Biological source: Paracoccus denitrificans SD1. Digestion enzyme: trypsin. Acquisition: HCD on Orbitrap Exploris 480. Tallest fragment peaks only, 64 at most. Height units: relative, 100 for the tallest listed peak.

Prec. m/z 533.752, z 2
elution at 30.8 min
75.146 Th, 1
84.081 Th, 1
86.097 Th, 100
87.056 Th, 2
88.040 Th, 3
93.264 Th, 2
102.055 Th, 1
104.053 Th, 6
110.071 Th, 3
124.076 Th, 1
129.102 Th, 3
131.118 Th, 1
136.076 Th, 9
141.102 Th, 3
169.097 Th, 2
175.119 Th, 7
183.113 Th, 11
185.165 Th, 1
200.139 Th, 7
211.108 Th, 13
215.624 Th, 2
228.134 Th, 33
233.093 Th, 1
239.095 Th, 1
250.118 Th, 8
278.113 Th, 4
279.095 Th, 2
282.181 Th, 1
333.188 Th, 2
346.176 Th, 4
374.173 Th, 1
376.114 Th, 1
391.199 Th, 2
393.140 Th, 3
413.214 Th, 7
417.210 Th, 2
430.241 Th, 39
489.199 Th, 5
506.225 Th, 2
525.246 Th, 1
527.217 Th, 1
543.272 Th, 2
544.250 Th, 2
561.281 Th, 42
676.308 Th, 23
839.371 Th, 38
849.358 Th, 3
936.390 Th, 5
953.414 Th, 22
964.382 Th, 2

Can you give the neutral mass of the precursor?
1065.489 Da, which is the difference m/z − 1.00728 multiplied by 2.

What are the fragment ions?
175.119 is y1; 333.188 is y3; 430.241 is y4; 215.624 is y4^2+; 561.281 is y5; 676.308 is y6; 839.371 is y7; 953.414 is y8; 228.134 is b2; 391.199 is b3; 506.225 is b4; 413.214 is y4-NH3; 543.272 is y5-H2O; 544.250 is y5-NH3; 936.390 is y8-NH3; 211.108 is b2-NH3; 374.173 is b3-NH3; 489.199 is b4-NH3; 200.139 is a2; 250.118 is NY-CO internal; 278.113 is NY internal; 279.095 is YD internal; 393.140 is NYD internal; 86.097 is immonium L/I; 87.056 is immonium N; 88.040 is immonium D; 104.053 is immonium M; 136.076 is immonium Y

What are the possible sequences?
  INYDMPGTR, probability 99%

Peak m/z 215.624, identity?
Identity of m/z 215.624: y4^2+ - the last 4 residues (PGTR), charge 2+.

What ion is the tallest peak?
The peak at m/z 86.097 is immonium L/I: the immonium ion of leucine or isoleucine.